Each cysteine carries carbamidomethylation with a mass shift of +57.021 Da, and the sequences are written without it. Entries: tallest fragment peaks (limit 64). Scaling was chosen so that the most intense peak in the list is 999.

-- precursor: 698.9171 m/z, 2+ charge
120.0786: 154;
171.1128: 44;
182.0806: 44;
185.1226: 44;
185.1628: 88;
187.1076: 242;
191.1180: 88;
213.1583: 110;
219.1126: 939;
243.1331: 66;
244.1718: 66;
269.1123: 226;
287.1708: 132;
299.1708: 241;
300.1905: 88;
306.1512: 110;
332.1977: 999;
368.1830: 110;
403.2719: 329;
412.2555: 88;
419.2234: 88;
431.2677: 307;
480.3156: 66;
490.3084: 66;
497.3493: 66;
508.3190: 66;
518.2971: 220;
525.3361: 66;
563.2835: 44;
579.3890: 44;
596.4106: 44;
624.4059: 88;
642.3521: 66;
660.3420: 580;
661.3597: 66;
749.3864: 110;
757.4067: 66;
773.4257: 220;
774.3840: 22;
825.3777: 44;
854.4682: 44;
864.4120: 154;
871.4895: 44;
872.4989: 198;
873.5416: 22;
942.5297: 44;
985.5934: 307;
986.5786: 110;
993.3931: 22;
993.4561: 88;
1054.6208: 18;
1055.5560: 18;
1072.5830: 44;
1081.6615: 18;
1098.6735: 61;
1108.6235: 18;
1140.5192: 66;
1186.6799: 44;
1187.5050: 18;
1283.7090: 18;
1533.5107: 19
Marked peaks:
ion	m/z
y4+	563.28
y5+ +P	660.34
y6+ +L	773.43
y7+ +V	872.50
y8+ +L	985.59
y9+ +I	1098.67
b2+ +LG	171.11
b3+ +Q	299.17
b4+ +I	412.26
b5+ +L	525.34
b6+ +V	624.41
y9-NH3+	1081.66
b5-NH3+	508.32
a6+	596.41
ID: LGQILVLPPYQR, probability 0.99
Elemental formula: C66H109N17O16
Mass error: -3.0 ppm
Share of listed intensity explained: 26%
Source protein: histone acetyltransferase (LOC101504326, A0A1S2XN96)
Protein positions: 244-255
Species: Cicer arietinum
Measured neutral mass: 1395.820 Da
Order not shown by the fragments: L1-G2, P9-R12

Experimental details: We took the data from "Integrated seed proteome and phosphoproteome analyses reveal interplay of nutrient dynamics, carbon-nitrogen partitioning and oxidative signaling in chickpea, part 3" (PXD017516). Source organism: Cicer arietinum. Digestion was done with trypsin. Data acquired on TripleTOF 6600.